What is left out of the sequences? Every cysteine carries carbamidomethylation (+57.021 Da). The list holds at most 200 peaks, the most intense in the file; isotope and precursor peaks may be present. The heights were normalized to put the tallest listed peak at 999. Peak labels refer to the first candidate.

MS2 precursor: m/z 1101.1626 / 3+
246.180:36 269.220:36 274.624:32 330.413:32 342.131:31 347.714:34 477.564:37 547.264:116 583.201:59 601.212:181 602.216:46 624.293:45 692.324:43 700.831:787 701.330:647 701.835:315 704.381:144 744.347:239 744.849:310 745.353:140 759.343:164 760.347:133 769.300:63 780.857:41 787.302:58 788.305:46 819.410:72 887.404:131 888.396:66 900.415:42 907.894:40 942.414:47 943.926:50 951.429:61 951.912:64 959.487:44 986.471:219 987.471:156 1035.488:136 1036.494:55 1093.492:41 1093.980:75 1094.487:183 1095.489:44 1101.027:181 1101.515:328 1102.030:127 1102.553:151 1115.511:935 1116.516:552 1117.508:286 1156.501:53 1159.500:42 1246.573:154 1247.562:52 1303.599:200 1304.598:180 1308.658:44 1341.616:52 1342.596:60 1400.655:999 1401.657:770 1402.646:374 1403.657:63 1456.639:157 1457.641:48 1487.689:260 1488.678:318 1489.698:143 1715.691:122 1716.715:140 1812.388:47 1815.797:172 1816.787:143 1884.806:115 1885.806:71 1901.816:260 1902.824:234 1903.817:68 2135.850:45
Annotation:
y2: 246.180
int(PED): 342.131
b4: 547.264
int(PEDGSD): 601.212
int(PEDGSD)+i: 602.216
y13-NH3^2: 692.324
y13^2: 700.831
y13^2+i: 701.330
y13^2+2i: 701.835
y6: 704.381
y14^2: 744.347
y14^2+i: 744.849
y14^2+2i: 745.353
b6: 759.343
b6+i: 760.347
y7: 819.410
b7: 887.404
b16^2: 907.894
b17-H2O^2: 942.414
b8: 986.471
b8+i: 987.471
y9: 1035.488
y9+i: 1036.494
y21^2: 1093.980
y21^2+i: 1094.487
b9: 1115.511
b9+i: 1116.516
y11: 1246.573
y12: 1303.599
y12+i: 1304.598
b11: 1341.616
y13: 1400.655
y13+i: 1401.657
b12: 1456.639
b12+i: 1457.641
y14: 1487.689
b15: 1715.691
b17-NH3: 1884.806
b17-NH3+i: 1885.806
b17: 1901.816
b17+i: 1902.824
b17+2i: 1903.817
Peptide call: FRENPDQVEPEDGSDVSPGPNSEDSIEEVK
Probability correct: 99%
Modifications: none
Mass error: +3.6 ppm
Share of listed intensity explained: 72%
Bonds covered: 16 of 29
Precursor neutral mass: 3300.466 Da
Order not shown by the fragments: F1-N4, P5-D6, P10-E11, G13-D15, P20-N21, S22-E23, S25-E28, V29-K30

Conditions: Sample origin: Homo sapiens. Fragmentation: HCD.